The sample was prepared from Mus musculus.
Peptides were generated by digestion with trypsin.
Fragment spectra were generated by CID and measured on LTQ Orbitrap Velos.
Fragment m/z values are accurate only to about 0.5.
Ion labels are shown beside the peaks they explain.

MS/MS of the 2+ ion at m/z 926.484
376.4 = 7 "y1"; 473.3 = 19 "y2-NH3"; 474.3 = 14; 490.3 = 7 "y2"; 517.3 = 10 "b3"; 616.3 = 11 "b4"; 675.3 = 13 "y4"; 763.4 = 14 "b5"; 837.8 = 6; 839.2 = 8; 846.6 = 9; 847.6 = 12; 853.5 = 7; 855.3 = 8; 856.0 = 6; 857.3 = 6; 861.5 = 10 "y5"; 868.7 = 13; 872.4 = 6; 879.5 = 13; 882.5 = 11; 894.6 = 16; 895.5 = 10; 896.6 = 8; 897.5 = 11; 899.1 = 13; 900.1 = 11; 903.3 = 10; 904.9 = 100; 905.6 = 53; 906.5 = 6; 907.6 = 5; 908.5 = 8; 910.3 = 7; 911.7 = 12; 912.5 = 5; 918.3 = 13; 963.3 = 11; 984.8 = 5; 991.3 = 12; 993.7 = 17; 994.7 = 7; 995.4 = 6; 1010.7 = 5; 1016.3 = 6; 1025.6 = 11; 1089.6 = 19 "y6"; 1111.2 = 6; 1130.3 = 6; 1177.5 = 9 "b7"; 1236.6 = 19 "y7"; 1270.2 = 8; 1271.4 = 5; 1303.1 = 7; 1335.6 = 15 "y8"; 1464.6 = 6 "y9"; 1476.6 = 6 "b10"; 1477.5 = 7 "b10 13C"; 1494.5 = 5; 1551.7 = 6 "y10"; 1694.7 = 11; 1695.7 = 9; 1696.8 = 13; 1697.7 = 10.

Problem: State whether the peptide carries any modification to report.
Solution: Yes (a TMT 6/10/11-plex tag on the N-terminus, N-ethylmaleimide on C6 and a TMT 6/10/11-plex tag on K11).

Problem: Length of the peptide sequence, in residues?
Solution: The peptide is 11 residues long.

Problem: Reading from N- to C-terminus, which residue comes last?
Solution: Lysine (K).

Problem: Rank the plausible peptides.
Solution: [TMT6plex]-ASEVFC[Nethylmaleimide]WGQNK[TMT6plex]
Chance of being right: 99%

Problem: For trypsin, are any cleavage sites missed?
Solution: None present.

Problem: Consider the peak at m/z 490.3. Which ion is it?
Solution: m/z 490.3 is y2: the last 2 residues (NK), charge 1+.

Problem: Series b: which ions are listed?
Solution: b3, b4, b5, b7 and b10.